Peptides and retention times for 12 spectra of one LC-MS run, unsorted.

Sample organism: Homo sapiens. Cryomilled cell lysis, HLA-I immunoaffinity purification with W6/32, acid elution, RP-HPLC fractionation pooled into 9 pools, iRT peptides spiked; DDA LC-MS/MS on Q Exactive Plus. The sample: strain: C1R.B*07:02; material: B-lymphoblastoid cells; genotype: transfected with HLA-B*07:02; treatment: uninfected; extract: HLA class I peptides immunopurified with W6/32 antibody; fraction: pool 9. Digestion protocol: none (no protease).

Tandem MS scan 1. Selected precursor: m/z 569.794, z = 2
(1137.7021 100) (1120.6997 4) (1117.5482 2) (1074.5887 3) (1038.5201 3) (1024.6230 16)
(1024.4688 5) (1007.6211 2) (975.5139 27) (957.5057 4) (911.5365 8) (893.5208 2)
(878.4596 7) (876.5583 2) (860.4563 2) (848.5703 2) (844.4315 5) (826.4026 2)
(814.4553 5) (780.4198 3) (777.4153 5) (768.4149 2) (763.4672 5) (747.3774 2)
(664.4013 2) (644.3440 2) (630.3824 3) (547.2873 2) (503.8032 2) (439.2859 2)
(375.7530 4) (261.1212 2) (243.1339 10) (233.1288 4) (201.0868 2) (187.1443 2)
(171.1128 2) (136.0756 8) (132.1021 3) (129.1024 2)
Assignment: YPTM(+15.99)AKVAEL
How sure: firm, 99%
Annotated peaks:
975.5139 y9
243.1339 y2-H2O
136.0756 Imm-Y
878.4596 b8
777.4153 y7
957.5057 y9-H2O
233.1288 a2
630.3824 y6
132.1021 y1
860.4563 y8-H2O
644.3440 b6-CH4SO
261.1212 b2
Elution time: 36.0 minutes

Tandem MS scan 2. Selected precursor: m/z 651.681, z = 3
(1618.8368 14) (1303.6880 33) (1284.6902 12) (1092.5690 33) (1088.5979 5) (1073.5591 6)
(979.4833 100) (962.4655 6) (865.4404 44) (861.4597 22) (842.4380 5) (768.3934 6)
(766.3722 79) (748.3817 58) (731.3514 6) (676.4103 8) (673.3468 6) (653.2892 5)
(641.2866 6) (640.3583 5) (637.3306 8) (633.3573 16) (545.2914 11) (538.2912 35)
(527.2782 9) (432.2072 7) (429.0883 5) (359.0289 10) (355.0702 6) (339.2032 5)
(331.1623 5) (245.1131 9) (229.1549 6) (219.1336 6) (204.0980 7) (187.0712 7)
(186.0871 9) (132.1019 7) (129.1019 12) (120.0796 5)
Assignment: IPQPSNEVNLLDSKTIQG
How sure: firm, 99%
Annotated peaks:
979.4833 b9
766.3722 b7
748.3817 y7
865.4404 b8
1092.5690 b10
861.4597 y8
633.3573 y6
1618.8368 b15-H2O
186.0871 y2-H2O
637.3306 b6
204.0980 y2
187.0712 y2-NH3
432.2072 DSKT internal
962.4655 b9-NH3
731.3514 y7-NH3
641.2866 PSNEVN internal
1088.5979 y10
339.2032 b3
653.2892 PQPSNE internal
331.1623 DSK internal
Elution time: 52.1 minutes

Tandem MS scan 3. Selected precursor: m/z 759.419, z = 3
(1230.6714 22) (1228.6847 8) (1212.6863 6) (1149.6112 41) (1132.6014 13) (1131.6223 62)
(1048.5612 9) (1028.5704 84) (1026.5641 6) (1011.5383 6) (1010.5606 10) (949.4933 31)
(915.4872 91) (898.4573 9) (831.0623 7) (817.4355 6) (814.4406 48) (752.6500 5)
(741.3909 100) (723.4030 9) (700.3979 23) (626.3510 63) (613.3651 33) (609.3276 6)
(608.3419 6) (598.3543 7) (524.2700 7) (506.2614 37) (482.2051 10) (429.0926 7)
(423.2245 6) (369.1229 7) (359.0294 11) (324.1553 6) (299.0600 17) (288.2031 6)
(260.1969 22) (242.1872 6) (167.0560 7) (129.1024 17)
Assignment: TPITNVPPEVTVLTNSPVELR
How sure: firm, 99%
Annotated peaks:
915.4872 y8
1028.5704 y9
626.3510 b6
814.4406 y7
1149.6112 b11
613.3651 y5
949.4933 b9
700.3979 y6
1230.6714 b12-H2O
1010.5606 y9-H2O
723.4030 b7
898.4573 y8-NH3
1048.5612 b10
1228.6847 y11
598.3543 a6
524.2700 PPEVT internal
288.2031 y2
609.3276 b6-NH3
608.3419 b6-H2O
423.2245 VPPE internal
324.1553 PPE internal
1011.5383 y9-NH3
817.4355 y15-NH3++
Elution time: 66.2 minutes

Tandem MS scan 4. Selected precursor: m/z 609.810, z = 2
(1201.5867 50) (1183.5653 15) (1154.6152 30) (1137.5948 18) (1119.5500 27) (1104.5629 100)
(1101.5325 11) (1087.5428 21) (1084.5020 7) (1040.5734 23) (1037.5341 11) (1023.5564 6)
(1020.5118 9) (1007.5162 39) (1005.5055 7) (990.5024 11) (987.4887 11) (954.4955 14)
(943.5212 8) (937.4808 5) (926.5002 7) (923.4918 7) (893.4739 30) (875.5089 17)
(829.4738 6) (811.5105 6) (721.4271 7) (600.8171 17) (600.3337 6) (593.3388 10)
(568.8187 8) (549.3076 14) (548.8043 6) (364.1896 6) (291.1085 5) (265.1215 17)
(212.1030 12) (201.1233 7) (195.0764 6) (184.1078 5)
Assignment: NPNGDKTKVM(+15.99)V
How sure: firm, 99%
Annotated peaks:
1104.5629 y10
1007.5162 y9
893.4739 y8
1040.5734 y10-CH4SO
1087.5428 y10-NH3
265.1215 y2
954.4955 b9
212.1030 b2
1101.5325 b10
1037.5341 b10-CH4SO
943.5212 y9-CH4SO
721.4271 y6
1084.5020 b10-NH3
926.5002 a9
201.1233 y2-CH4SO
829.4738 y8-CH4SO
195.0764 b2-NH3
364.1896 y3
184.1078 a2
937.4808 b9-NH3
Elution time: 20.1 minutes

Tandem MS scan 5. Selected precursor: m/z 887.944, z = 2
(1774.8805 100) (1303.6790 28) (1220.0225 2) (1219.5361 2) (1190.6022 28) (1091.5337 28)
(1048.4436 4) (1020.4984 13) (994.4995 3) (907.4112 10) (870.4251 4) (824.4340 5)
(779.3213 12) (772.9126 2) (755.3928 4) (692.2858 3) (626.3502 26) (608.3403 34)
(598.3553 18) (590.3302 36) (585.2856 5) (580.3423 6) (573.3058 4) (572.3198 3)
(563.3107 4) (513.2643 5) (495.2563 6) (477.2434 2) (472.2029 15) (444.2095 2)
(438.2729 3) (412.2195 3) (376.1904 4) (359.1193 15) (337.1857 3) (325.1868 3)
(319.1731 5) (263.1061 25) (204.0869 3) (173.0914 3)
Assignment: DDQIIVALKSEEDSGR
How sure: firm, 99%
Annotated peaks:
1774.8805 prec
1303.6790 y12
1190.6022 y11
1091.5337 y10
359.1193 b3
472.2029 b4
1020.4984 y9
779.3213 y7
907.4112 y8
319.1731 y3
585.2856 b5
755.3928 b7
692.2858 y6
772.9126 y14++
444.2095 a4
Elution time: 48.8 minutes

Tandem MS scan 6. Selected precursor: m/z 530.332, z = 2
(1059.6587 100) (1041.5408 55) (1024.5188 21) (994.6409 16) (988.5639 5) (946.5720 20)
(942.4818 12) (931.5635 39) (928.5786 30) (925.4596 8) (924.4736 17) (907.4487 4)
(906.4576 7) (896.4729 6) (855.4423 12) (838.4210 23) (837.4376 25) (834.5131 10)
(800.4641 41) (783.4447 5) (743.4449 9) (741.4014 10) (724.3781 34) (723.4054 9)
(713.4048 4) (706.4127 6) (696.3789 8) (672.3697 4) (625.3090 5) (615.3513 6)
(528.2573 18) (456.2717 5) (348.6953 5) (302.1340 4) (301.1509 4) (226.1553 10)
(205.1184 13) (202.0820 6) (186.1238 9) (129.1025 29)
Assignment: KPKFELGKL
How sure: firm, 99%
Annotated peaks:
1059.6587 prec
800.4641 b7
931.5635 y8
834.5131 y7
226.1553 b2
743.4449 b6
706.4127 y6
615.3513 PKFEL internal
783.4447 b7-NH3
456.2717 b8-NH3++
672.3697 PKFELG internal
Elution time: 30.0 minutes

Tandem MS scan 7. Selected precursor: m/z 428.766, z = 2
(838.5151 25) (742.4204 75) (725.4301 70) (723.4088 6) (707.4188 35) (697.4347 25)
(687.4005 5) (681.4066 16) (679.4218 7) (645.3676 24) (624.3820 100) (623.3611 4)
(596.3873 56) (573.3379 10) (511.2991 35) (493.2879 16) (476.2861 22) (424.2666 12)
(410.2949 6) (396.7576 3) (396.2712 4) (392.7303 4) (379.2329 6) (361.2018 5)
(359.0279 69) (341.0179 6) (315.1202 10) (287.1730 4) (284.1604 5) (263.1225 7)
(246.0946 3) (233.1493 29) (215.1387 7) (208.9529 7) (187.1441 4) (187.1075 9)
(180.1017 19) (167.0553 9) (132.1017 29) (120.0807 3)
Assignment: RPAVSLTL
How sure: firm, 98%
Annotated peaks:
624.3820 b6
725.4301 b7
596.3873 a6
707.4188 b7-H2O
511.2991 b5
233.1493 y2
132.1017 y1
697.4347 a7
493.2879 b5-H2O
424.2666 b4
187.1075 VS internal
215.1387 y2-H2O
396.2712 a4
Elution time: 41.9 minutes

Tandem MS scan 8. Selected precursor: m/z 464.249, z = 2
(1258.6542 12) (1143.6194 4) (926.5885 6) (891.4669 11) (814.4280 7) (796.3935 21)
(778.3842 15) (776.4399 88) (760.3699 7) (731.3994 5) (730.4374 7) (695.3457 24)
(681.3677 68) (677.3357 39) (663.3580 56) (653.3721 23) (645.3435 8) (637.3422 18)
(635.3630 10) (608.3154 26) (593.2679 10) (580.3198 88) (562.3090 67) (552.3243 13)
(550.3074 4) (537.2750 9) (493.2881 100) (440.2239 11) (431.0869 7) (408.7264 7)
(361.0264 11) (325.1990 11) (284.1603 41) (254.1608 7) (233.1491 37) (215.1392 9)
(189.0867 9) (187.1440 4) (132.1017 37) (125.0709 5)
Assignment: DPRAPASTL
How sure: firm, 99%
Annotated peaks:
493.2881 PRAPA internal
580.3198 a6
677.3357 b7-H2O
132.1017 y1
233.1491 y2
608.3154 b6
695.3457 b7
796.3935 b8
778.3842 b8-H2O
440.2239 b4
325.1990 PRA internal
215.1392 y2-H2O
537.2750 b5
Elution time: 30.5 minutes

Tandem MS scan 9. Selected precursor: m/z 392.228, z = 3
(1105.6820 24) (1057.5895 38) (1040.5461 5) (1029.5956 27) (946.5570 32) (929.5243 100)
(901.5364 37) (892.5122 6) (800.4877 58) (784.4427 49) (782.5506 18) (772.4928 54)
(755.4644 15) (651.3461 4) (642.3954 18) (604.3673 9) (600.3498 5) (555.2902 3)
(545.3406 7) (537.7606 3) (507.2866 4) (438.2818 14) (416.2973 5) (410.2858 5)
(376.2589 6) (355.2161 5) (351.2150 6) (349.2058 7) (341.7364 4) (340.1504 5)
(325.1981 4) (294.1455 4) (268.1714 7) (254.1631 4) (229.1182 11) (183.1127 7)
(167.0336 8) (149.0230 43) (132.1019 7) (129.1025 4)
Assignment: RPRPPPVEQV
How sure: good, 95%
Annotated peaks:
929.5243 b8
800.4877 b7
772.4928 a7
1057.5895 b9
901.5364 a8
1029.5956 a9
229.1182 y2-NH3
604.3673 b5
351.2150 b6++
254.1631 b2
Elution time: 25.2 minutes

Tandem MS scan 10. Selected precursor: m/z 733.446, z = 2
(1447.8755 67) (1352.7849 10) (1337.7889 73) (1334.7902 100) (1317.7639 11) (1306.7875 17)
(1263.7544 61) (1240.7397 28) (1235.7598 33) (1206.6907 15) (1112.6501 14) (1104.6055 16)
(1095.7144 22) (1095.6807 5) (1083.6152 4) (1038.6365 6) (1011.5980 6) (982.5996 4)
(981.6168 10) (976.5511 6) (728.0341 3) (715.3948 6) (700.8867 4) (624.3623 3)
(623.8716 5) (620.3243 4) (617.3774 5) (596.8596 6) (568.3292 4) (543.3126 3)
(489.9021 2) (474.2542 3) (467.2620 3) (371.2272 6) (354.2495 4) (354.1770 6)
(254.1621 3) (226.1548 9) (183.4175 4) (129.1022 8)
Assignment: KPKTGRSLLGGPAAL
How sure: firm, 99%
Annotated peaks:
1334.7902 b14
1337.7889 y14
1263.7544 b13
1235.7598 a13
1240.7397 y13
1306.7875 a14
1112.6501 y12
1317.7639 b14-NH3
981.6168 b9
226.1548 b2
1038.6365 b10
596.8596 b12++
1011.5980 y11
371.2272 y4
1095.6807 b11
623.8716 b13-NH3++
354.2495 b3
Elution time: 29.8 minutes

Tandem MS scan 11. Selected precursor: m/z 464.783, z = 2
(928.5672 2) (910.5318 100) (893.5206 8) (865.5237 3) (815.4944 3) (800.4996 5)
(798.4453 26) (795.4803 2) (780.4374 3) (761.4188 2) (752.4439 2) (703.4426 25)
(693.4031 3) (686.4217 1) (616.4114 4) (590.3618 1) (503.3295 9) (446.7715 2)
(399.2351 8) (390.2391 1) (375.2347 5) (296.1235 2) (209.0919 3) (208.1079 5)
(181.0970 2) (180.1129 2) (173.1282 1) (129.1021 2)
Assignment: QPSLKRSL
How sure: firm, 99%
Annotated peaks:
703.4426 y6
503.3295 y4
399.2351 b7++
208.1079 b2-H2O
375.2347 y3
800.4996 y7
616.4114 y5
693.4031 b6-NH3
780.4374 b7-NH3
209.0919 b2-NH3
296.1235 b3-NH3
686.4217 y6-NH3
Elution time: 23.6 minutes

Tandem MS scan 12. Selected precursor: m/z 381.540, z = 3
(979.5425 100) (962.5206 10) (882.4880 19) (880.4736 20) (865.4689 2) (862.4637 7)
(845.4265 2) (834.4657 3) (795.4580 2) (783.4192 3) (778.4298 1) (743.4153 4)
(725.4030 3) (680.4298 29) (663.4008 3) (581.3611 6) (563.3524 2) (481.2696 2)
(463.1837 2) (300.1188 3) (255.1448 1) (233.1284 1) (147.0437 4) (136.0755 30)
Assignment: YPSDLRRHV
How sure: firm, 99%
Annotated peaks:
979.5425 y8
136.0755 Imm-Y
680.4298 y5
882.4880 y7
962.5206 y8-NH3
300.1188 PSD internal
663.4008 y5-NH3
725.4030 PSDLRR internal
865.4689 y7-NH3
795.4580 y6
481.2696 y8-H2O++
463.1837 b4
563.3524 LRRH internal
255.1448 y2
778.4298 y6-NH3
233.1284 a2
Elution time: 23.2 minutes